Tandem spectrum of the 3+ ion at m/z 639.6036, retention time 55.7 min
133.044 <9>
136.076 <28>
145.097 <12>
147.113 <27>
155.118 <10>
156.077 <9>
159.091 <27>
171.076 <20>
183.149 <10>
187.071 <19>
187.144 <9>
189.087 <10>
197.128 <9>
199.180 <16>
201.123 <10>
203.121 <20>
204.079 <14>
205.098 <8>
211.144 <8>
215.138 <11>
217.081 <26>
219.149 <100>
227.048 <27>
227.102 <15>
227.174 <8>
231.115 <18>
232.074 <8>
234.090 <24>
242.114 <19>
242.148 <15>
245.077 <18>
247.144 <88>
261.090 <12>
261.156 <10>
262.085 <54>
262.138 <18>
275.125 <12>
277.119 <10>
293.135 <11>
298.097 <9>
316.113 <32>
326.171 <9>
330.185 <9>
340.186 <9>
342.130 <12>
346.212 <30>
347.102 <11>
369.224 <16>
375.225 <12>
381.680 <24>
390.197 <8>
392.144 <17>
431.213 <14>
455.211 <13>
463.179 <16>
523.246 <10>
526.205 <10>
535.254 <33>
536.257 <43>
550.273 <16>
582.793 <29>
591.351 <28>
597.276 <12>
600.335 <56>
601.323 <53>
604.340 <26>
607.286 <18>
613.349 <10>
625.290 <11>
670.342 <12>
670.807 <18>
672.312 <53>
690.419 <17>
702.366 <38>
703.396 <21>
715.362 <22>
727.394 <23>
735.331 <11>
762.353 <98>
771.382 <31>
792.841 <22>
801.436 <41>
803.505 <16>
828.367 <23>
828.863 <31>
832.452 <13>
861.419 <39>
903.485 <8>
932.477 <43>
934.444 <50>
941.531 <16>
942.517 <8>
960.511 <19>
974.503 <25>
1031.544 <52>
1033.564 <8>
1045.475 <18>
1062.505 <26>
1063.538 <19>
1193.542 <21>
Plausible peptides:
#1 TC[Carbamidomethyl]ADEFMQYVHC[Carbamidomethyl]LDK (confidence 0.99)
PTMs: carbamidomethylation on C2 and carbamidomethylation on C12; Molecular formula: C81H121N21O27S3; Calculated mass: 1915.7903 Da; Backbone bonds with an ion: 13 of 14; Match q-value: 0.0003; Species: Psylliodes chrysocephalus; Neutral mass: 1915.789 Da
Assignments:
b2	262.085
y5	672.312
y7	934.444
y4	535.254
internal ADE	316.113
y13++ isotope	828.863
y6	771.382
immonium Y	136.076
y1	147.113
y8	1062.505
a2	234.090
y13++	828.367
y12++	792.841
y9	1193.542
y10++	670.807
y2	262.138
y8-NH3	1045.475
internal DEF	392.144
internal ADEF	463.179
y3	375.225
y9++	597.276
internal C[Carbamidomethyl]AD	347.102
y11++	735.331
internal HC[Carbamidomethyl]LD	526.205
y8-NH3++	523.246
immonium C(cam)	133.044

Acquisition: The origin of the sample is Psylliodes chrysocephalus. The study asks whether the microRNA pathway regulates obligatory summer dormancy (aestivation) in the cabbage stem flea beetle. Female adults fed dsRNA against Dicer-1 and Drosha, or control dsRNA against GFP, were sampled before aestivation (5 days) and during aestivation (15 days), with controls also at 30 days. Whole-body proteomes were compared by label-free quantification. The sample: material: whole body, adult females (pool of 4). The proteins were cleaved with trypsin. The mass spectrometer used was Q Exactive, with HCD as the fragmentation method.